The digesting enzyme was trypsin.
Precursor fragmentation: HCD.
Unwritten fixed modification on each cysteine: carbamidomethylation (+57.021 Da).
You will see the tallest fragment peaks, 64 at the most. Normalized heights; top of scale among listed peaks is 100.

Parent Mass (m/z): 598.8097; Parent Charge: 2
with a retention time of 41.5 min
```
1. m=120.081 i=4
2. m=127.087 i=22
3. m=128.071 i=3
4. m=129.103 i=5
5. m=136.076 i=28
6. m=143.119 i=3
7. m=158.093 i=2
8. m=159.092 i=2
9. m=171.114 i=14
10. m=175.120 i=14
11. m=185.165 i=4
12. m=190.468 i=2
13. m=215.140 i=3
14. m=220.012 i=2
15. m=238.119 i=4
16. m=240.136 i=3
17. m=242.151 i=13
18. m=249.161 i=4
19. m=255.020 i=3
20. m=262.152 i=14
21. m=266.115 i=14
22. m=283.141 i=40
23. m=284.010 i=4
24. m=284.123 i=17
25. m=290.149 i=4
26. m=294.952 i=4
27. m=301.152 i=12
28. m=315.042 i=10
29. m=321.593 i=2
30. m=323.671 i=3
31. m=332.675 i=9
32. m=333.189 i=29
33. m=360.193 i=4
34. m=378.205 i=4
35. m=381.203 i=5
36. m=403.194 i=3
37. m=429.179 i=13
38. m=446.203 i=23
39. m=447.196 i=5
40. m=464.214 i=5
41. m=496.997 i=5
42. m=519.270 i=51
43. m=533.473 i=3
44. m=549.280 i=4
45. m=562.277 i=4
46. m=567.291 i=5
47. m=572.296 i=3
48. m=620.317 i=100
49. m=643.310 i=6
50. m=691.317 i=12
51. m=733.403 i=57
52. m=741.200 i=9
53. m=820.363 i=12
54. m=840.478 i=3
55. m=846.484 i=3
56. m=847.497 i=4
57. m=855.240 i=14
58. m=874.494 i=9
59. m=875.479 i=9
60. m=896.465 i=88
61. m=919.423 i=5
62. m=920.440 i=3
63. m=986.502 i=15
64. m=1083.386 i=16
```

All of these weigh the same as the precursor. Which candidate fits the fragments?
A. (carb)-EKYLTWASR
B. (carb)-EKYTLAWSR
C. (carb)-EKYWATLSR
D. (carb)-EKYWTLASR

The answer is A.

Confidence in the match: 0.98
Peaks accounted for: y5 = 620.317 | y7 = 896.465 | y6 = 733.403 | y4 = 519.270 | b2-18 = 283.141 | y3 = 333.189 | imm Y = 136.076 | b3-18 = 446.203 | b2-17 = 284.123 | y1 = 175.120 | y2 = 262.152 | b2 = 301.152 | b3 = 464.214 | int YLT = 378.205 | int YLT-18 = 360.193 | int LT = 215.140 | imm W = 159.092 | y1-17 = 158.093